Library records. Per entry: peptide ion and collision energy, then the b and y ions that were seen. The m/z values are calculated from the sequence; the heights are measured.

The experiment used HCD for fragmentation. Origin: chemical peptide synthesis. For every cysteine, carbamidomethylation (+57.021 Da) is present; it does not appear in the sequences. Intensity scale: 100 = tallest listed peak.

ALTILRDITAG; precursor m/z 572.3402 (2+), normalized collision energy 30
147.076 60 y2
185.128 62 b2
248.124 24 y3
286.176 31 b3
399.260 7 b4
480.280 4 y9(2+)
499.306 9 b9(2+)
632.336 23 y6
668.445 9 b6
745.420 64 y7
783.472 21 b7
858.504 39 y8
896.556 52 b8
959.552 100 y9
997.604 51 b9

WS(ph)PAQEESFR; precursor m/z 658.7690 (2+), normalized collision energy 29
175.119 14 y1
322.187 3 y2
354.085 31 b2
398.185 4 y6(2+)
409.219 17 y3
482.230 52 y8(2+)
538.262 19 y4
667.305 33 y5
795.363 44 y6
866.400 42 y7
963.453 100 y8
1130.451 5 y9

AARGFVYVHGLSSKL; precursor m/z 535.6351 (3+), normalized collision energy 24
132.102 100 y1
260.197 9 y2
347.229 4 y3
371.216 92 y7(2+)
383.206 16 b7(2+)
420.751 14 y8(2+)
432.740 9 b8(2+)
434.261 13 y4
501.269 94 b9(2+)
502.282 12 y9(2+)
503.272 4 b5
529.780 51 b10(2+)
547.345 13 y5
586.322 45 b11(2+)
602.341 22 b6
604.366 82 y6
629.838 39 b12(2+)
653.861 5 y12(2+)
673.354 62 b13(2+)
737.402 100 b14(2+)
741.425 46 y7
765.404 45 b7
840.494 5 y8
864.473 71 b8
1001.532 2 b9

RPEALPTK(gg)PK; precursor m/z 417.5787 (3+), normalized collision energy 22
227.624 2 b4(2+)
244.166 11 y2
254.161 1 b2
284.166 6 b5(2+)
332.692 1 b6(2+)
342.706 91 y5(2+)
383.204 5 b3
399.248 1 y6(2+)
454.241 100 b4
486.303 7 y3
504.285 1 b8(2+)
567.325 63 b5
587.351 14 y4
684.404 58 y5